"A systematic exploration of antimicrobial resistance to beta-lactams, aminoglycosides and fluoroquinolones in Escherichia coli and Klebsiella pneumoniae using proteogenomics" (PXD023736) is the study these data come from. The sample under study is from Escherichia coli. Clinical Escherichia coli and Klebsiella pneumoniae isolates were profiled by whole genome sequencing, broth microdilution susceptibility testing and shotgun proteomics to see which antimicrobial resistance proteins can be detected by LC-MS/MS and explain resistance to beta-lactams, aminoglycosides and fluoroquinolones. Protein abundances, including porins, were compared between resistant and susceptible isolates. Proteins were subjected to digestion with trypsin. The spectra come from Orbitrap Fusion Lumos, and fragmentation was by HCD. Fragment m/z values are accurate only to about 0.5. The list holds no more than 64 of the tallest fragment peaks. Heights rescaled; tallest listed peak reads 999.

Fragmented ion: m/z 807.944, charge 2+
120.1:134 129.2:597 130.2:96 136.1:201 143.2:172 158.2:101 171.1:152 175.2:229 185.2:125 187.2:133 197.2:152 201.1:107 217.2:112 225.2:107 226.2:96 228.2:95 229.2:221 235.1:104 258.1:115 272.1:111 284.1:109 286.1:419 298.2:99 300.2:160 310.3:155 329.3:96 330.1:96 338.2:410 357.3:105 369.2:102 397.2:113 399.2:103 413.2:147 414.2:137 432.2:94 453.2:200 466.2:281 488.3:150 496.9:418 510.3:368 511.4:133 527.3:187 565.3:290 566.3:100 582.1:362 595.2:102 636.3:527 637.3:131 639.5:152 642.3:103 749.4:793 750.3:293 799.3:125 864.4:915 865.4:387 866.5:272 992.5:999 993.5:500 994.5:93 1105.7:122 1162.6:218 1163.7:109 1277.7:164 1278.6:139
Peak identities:
mz,ion
175.2,y1
466.2,y3
565.3,y4
636.3,y5
749.4,y6
864.4,y7
992.5,y8
496.9,y8^2+
1105.7,y9
1162.6,y10
582.1,y10^2+
225.2,b2
453.2,b4
510.3,b5
197.2,a2
310.3,a3
595.2,a6
338.2,y2 or b3
639.5,y11^2+ or b12^2+
1277.7,y11 or b12
136.1,Y immonium
511.4,b5 isotope
566.3,y4 isotope
637.3,y5 isotope
750.3,y6 isotope
865.4,y7 isotope
993.5,y8 isotope
1163.7,y10 isotope
Hits:
1. [Gln->pyro-Glu]-QLIDGIKDLAVQYR [0.99]
Calculated monoisotopic mass: 1613.8777 Da | Backbone bonds with an ion: 10 of 13 | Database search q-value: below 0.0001 | Protein: Adenylosuccinate lyase (purB, P0AB89) | Taxon: Escherichia coli | Measured neutral mass: 1613.873 Da